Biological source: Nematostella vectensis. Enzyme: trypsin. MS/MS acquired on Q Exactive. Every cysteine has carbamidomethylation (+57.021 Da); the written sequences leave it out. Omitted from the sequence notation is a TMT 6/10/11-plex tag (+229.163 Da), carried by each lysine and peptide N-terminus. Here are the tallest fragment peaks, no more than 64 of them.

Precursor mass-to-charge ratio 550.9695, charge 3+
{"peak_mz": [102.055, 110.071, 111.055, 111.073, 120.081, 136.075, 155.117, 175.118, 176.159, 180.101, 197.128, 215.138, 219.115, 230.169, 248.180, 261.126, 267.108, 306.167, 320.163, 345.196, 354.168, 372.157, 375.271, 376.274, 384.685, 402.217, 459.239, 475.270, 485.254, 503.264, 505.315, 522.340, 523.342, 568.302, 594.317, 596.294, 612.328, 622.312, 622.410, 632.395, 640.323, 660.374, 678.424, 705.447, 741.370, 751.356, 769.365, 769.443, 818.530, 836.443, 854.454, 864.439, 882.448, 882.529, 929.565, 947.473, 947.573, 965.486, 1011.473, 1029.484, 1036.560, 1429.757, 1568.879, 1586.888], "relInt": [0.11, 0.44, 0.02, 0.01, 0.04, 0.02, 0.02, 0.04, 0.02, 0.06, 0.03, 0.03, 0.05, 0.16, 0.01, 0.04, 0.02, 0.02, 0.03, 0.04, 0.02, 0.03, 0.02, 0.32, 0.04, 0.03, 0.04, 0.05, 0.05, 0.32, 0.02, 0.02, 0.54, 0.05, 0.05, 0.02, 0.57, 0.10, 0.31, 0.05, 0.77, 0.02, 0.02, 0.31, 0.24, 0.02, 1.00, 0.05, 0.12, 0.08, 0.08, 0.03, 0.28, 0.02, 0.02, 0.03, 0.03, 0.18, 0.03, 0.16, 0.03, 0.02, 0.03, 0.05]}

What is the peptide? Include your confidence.
DGTHELM(+15.99)VFK, probability 0.99

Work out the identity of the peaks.
376.274: y_1 | 523.342: y_2 | 622.410: y_3 | 769.443: y_4 | 882.529: y_5 | 345.196: b_1 | 402.217: b_2 | 503.264: b_3 | 640.323: b_4 | 769.365: b_5 | 882.448: b_6 | 1029.484: b_7 | 705.447: y_4-CH4SO | 818.530: y_5-CH4SO | 947.573: y_6-CH4SO | 485.254: b_3-H2O | 622.312: b_4-H2O | 751.356: b_5-H2O | 864.439: b_6-H2O | 965.486: b_7-CH4SO | 1011.473: b_7-H2O | 475.270: a_3 | 612.328: a_4 | 741.370: a_5 | 854.454: a_6 | 261.126: int. LM(+15.99) | 267.108: int. HE | 102.055: imm(E) | 110.071: imm(H) | 120.081: imm(F) | 230.169: whole tag | 111.073: imm(H) isotope

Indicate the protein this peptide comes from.
Dedicator of cytokinesis 1 (NEMVEDRAFT_v1g159083, A7RIE1), residues 544 to 553 (not unique: other genes encoding it, 1).

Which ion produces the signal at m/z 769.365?
The identity of the m/z 769.365 peak is b_5: the first 5 residues (DGTHE), charge 1+.